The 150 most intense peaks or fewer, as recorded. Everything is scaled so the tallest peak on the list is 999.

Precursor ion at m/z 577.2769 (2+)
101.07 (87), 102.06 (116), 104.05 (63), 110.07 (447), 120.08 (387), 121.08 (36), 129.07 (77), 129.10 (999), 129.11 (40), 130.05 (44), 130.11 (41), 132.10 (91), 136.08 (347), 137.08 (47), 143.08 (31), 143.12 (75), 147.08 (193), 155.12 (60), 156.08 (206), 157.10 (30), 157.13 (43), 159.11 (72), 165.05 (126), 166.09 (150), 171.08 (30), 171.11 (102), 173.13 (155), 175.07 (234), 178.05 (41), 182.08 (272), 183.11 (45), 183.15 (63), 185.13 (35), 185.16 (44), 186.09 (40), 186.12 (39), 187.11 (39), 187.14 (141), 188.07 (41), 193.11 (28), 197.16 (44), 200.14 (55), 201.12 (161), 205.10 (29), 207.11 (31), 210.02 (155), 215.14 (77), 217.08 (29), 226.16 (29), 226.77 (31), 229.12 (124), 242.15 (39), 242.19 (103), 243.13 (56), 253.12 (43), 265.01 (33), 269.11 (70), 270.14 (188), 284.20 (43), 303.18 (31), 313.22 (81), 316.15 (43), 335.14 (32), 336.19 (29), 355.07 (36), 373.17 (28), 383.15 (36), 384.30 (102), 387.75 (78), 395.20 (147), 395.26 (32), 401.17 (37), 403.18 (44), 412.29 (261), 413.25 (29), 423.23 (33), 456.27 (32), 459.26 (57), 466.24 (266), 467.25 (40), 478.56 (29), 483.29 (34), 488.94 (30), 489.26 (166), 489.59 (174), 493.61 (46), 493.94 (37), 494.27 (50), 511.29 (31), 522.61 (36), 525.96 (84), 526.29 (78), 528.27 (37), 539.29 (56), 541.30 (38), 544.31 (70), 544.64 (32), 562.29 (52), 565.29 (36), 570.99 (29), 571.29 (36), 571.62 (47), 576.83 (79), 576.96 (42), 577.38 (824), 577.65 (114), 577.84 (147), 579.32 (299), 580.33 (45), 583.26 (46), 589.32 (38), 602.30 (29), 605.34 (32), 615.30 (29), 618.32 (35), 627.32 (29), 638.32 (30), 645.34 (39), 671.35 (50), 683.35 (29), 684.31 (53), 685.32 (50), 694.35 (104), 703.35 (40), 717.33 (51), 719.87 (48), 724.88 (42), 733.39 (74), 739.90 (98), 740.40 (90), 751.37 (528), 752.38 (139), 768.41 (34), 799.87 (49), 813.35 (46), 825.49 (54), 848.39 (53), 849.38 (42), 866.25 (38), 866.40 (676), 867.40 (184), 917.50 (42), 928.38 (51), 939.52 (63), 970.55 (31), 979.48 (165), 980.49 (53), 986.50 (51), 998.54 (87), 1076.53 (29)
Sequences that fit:
* SSLDGDLAGRY (high)
Formula: C48H76N14O19 | Monoisotopic mass: 1152.5411 Da | Precursor mass error: -1.6 ppm | Matched intensity: 30% | Bond coverage: 8 of 10 | Organism: Homo sapiens | Order not fixed by the main ion series: G9-R10
Peaks accounted for: immonium R at 129.11; immonium Y at 136.08; immonium Y isotope at 137.08; a2 at 147.08; b2 at 175.07; y1 at 182.08; internal LAG at 242.15; b3-18 at 270.14; internal SLD at 316.15; internal SLDG at 373.17; y3 at 395.20; internal LDGD at 401.17; b4 at 403.18; y4 at 466.24; y4 isotope at 467.25; y5-17 at 562.29; y5 at 579.32; y5 isotope at 580.33; y6 at 694.35; y7 at 751.37; y7 isotope at 752.38; y8-18 at 848.39; y8-17 at 849.38; y8 at 866.40; y8 isotope at 867.40; y9 at 979.48; y9 isotope at 980.49

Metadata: The sample derives from Homo sapiens. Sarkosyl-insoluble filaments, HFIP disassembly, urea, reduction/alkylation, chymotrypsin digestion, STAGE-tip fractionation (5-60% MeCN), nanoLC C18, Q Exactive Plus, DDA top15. The sample was digested using chymotrypsin. Note that the data were acquired on Q Exactive Plus with HCD fragmentation.